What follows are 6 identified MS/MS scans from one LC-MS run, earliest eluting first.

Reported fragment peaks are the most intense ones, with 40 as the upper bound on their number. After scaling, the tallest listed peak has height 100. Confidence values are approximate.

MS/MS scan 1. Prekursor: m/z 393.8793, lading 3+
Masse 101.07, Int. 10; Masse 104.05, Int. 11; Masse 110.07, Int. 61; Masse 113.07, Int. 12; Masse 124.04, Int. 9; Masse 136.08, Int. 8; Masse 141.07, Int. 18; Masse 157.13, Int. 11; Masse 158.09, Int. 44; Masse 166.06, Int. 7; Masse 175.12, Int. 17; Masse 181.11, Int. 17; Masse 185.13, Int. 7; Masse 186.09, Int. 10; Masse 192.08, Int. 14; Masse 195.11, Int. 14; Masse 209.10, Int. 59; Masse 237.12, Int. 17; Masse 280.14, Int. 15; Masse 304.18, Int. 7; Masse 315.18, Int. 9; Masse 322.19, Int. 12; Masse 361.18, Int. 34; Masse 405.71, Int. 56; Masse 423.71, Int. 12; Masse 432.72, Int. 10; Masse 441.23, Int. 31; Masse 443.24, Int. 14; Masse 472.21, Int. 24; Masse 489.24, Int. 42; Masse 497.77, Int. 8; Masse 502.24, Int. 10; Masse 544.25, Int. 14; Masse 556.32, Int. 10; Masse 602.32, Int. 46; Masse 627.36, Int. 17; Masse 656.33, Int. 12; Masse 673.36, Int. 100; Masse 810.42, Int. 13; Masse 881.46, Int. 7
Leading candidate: NALAHALQS(+27.99)AR - 90%
Share of listed intensity explained: 76%
Stretches of unproven order: N1-A2, S9-A10
Fragment ions:
  101.07 imm Q
  110.07 imm H
  157.13 internal-AL-CO
  158.09 a2
  175.12 y1
  181.11 internal-AH-CO
  185.13 internal-AL
  186.09 b2
  209.10 internal-AH
  280.14 internal-AHA
  322.19 internal-LAH
  361.18 y3
  405.71 y7²⁺
  432.72 y8-NH3²⁺
  441.23 y8²⁺
  472.21 y4-NH3
  489.24 y4
  497.77 y9²⁺
  602.32 y5
  656.33 y6-NH3
  673.36 y6
  810.42 y7
  881.46 y8

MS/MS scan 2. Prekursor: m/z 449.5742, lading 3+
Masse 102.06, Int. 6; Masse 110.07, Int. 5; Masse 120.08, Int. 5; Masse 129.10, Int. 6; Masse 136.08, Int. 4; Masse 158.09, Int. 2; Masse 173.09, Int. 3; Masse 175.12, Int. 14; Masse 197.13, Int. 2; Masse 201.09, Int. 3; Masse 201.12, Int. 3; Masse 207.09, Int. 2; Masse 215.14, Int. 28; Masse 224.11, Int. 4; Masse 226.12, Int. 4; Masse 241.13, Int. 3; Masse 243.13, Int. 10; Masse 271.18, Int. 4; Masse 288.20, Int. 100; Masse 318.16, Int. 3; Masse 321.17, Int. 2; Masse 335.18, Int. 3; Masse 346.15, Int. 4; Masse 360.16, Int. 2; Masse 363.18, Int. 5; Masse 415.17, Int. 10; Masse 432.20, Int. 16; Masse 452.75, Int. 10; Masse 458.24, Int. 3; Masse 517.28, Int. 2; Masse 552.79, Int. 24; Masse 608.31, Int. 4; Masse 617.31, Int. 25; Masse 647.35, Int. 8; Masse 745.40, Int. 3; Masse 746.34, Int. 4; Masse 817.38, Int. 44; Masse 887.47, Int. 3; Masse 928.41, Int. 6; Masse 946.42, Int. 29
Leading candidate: LEAQ(+0.98)TRPFDIR - 99%
Share of listed intensity explained: 61%
Protein match: Myosin-6 (MYH6, P13533)
Species: Homo sapiens
Stretches of unproven order: T5-R6, P7-D9
Fragment ions:
  102.06 imm E
  120.08 imm F
  158.09 y1-NH3
  173.09 internal-EA-CO
  175.12 y1
  201.09 internal-EA
  215.14 a2
  243.13 b2
  271.18 y2-NH3
  288.20 y2
  360.16 internal-PFD
  452.75 y7²⁺
  458.24 internal-AQ(+0.98)TR
  517.28 y8²⁺
  552.79 y9²⁺
  608.31 y10-H2O²⁺
  617.31 y10²⁺
  647.35 y5
  887.47 y7-NH3

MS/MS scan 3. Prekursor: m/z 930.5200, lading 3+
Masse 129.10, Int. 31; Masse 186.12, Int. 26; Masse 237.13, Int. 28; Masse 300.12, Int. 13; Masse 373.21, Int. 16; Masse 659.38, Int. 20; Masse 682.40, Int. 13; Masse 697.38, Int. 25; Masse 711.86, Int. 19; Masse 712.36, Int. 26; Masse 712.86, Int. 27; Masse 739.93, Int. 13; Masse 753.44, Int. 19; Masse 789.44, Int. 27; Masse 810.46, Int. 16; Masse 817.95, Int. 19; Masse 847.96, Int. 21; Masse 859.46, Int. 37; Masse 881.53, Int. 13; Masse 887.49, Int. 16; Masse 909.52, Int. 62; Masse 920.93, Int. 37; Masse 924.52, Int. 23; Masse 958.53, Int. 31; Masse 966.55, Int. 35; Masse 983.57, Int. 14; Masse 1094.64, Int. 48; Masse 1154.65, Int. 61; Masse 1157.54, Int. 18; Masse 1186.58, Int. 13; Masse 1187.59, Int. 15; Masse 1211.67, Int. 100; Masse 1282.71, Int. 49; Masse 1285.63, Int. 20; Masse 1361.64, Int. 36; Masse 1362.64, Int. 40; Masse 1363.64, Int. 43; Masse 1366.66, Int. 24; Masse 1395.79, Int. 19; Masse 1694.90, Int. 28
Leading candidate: VRAINQAGVGKPSDLAGPVVAETRPGTK isolated at M+1 - 90%
Share of listed intensity explained: 62%
Protein match: Myomesin-1 (MYOM1, P52179)
Species: Homo sapiens
Stretches of unproven order: V1-Q6, P12-D14, P18-V19, A21-E22, T23-K28
Fragment ions:
  129.10 y1-H2O
  186.12 internal-GK
  300.12 internal-PSD
  659.38 y6
  682.40 b6
  697.38 b14²⁺
  753.44 b7
  789.44 b16²⁺
  810.46 b8
  817.95 b17²⁺
  847.96 y17²⁺
  859.46 y8
  881.53 a9
  909.52 b9
  958.53 y9
  966.55 b10
  1094.64 b11
  1154.65 y11
  1211.67 y12
  1282.71 y13
  1395.79 y14
  1694.90 y17

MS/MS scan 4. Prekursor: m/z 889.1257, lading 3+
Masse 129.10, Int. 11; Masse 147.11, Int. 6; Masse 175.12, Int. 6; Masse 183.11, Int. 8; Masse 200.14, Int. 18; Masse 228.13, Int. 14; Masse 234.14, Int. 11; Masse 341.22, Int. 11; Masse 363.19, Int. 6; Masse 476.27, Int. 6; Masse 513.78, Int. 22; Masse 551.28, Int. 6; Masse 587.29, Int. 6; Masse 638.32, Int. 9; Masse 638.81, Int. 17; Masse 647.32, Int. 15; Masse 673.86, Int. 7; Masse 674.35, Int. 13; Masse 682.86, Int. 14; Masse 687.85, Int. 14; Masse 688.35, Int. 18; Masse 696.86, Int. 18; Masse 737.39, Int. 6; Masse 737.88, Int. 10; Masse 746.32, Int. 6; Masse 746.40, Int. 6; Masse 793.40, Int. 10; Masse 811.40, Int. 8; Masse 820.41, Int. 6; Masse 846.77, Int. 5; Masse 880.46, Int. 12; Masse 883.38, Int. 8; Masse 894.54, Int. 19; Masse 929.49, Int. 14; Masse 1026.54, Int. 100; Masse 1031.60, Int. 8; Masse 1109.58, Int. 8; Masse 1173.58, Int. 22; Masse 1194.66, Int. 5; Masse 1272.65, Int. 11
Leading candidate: QVLLKEEHSDNVVM(+15.99)PPDQIIESK isolated at M+1 - 99%
Share of listed intensity explained: 76%
Protein match: Titin (TTN, Q8WZ42)
Species: Homo sapiens
Stretches of unproven order: Q1-V2, L4-N11, P16-I19
Fragment ions:
  129.10 y1-H2O
  147.11 y1
  200.14 a2
  228.13 b2
  234.14 y2
  341.22 b3
  363.19 y3
  476.27 y4
  513.78 y9²⁺
  551.28 internal-PPDQI
  587.29 y10²⁺
  638.32 b11-H2O²⁺
  638.81 b11-NH3²⁺
  647.32 b11²⁺
  687.85 b12-H2O²⁺
  688.35 b12-NH3²⁺
  696.86 b12²⁺
  737.39 b13-H2O²⁺
  737.88 b13-NH3²⁺
  746.40 b13²⁺
  811.40 b14-NH3²⁺
  929.49 y8
  1026.54 y9
  1109.58 y10-CH4SO
  1173.58 y10
  1272.65 y11

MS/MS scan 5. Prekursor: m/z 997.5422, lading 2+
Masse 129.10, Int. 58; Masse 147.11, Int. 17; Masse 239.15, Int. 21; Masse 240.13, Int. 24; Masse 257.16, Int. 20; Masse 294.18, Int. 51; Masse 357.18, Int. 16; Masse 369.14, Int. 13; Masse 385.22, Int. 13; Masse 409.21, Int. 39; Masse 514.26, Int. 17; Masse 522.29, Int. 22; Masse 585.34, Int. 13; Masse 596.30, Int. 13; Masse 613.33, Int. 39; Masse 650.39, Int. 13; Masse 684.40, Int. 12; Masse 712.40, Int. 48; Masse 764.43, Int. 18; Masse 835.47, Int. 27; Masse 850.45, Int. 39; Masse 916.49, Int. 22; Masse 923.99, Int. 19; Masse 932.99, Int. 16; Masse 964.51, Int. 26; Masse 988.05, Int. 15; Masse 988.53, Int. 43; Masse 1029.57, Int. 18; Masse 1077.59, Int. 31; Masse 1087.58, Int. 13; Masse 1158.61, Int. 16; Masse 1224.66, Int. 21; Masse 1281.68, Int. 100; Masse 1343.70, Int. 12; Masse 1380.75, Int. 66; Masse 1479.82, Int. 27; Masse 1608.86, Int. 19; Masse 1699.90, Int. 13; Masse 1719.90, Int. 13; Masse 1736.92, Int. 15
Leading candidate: KQQEVVGFLEANKIDFK isolated at M+1 - 99%
Share of listed intensity explained: 96%
Protein match: SH3 domain-binding glutamic acid-rich protein (SH3BGR, P55822)
Species: Homo sapiens
Stretches of unproven order: none
Fragment ions:
  129.10 y1-H2O
  147.11 y1
  239.15 b2-H2O
  240.13 b2-NH3
  257.16 b2
  294.18 y2
  357.18 internal-QEV
  385.22 b3
  409.21 y3
  514.26 b4
  522.29 y4
  585.34 a5
  596.30 b5-NH3
  613.33 b5
  650.39 y5
  684.40 a6
  712.40 b6
  764.43 y6
  835.47 y7
  850.45 b15²⁺
  916.49 b8
  923.99 b16²⁺
  932.99 y16²⁺
  964.51 y8
  988.53 parent-NH3²⁺
  1029.57 b9
  1077.59 y9
  1158.61 b10
  1224.66 y10
  1281.68 y11
  1343.70 b12
  1380.75 y12
  1479.82 y13
  1608.86 y14
  1699.90 b15
  1719.90 y15-NH3
  1736.92 y15

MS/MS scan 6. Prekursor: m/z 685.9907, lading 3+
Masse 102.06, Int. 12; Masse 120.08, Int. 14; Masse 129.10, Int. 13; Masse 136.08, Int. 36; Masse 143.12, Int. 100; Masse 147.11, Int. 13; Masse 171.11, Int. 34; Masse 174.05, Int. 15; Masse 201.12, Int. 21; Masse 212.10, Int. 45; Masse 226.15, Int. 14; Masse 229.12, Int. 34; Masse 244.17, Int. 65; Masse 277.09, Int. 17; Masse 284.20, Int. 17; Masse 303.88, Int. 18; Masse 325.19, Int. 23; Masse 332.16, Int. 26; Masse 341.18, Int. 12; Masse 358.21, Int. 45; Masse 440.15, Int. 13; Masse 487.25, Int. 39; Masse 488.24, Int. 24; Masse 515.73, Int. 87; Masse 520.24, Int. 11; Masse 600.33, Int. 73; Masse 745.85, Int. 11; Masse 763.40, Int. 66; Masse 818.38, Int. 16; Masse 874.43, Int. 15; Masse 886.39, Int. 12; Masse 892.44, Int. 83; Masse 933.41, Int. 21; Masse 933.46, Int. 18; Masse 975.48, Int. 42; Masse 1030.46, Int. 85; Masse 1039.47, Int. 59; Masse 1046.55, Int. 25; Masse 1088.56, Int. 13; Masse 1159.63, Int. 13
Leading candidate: GIIW(+31.99)GEDTLM(+15.99)EYLENPK - 85%; alternatively none of these - 15%
Share of listed intensity explained: 69%
Protein match: Cytochrome c (CYCS, P99999)
Species: Homo sapiens
Stretches of unproven order: G1-I2, W4-L9
Fragment ions:
  102.06 imm E
  129.10 y1-H2O
  136.08 imm Y
  143.12 a2
  147.11 y1
  171.11 b2
  212.10 internal-NP
  226.15 y2-H2O
  244.17 y2
  277.09 internal-M(+15.99)E
  284.20 b3
  332.16 internal-IW(+31.99)
  341.18 y3-NH3
  358.21 y3
  440.15 internal-M(+15.99)EY
  487.25 y4
  488.24 y8-CH4SO²⁺
  520.24 y8²⁺
  600.33 y5
  763.40 y6
  874.43 y7-H2O
  886.39 b8-H2O
  892.44 y7
  975.48 y8-CH4SO
  1039.47 y8
  1088.56 y9-CH4SO

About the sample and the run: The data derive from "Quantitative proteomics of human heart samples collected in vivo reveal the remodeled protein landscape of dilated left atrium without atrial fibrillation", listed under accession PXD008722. Origin (species): Homo sapiens. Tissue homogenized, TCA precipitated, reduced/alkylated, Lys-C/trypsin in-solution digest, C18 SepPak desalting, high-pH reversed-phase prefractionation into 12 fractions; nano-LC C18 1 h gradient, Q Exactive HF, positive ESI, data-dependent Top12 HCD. Experimental condition: material: right atrium biopsy; clinical group: mitral valve regurgitation; fraction: 1. The digestion used trypsin. Method used for fragmentation: HCD.